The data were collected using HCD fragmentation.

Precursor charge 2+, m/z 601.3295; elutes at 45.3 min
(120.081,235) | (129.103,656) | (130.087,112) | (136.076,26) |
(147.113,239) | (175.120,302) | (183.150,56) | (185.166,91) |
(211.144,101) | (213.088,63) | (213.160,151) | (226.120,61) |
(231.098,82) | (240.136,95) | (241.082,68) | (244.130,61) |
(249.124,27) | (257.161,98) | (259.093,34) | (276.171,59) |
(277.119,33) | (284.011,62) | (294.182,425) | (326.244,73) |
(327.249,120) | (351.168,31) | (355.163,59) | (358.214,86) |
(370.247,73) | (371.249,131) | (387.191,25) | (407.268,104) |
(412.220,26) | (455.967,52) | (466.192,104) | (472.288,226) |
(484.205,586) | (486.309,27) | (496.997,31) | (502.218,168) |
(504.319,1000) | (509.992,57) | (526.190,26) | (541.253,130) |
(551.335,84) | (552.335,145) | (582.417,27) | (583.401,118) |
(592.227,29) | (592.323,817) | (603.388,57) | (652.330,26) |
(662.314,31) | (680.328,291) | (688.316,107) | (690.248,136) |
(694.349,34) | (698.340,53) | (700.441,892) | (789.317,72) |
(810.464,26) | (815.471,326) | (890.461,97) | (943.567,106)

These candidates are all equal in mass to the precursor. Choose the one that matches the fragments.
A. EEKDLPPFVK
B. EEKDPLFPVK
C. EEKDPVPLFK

Answer: C

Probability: 99%
Peak assignments: 120.08 [imm. F], 129.10 [y1-18], 130.09 [y1-17], 147.11 [y1], 183.15 [internal PL-28], 211.14 [internal PL], 213.09 [internal DP], 231.10 [a2], 241.08 [b2-18], 244.13 [internal KD], 259.09 [b2], 276.17 [y2-18], 294.18 [y2], 358.21 [internal PLF], 387.19 [b3], 407.27 [y3], 472.29 [y8(2+)], 484.21 [b4-18], 486.31 [y4-18], 502.22 [b4], 504.32 [y4], 592.32 [p-18(2+)], 603.39 [y5], 680.33 [b6-18], 698.34 [b6], 700.44 [y6], 815.47 [y7], 890.46 [b8-18], 943.57 [y8]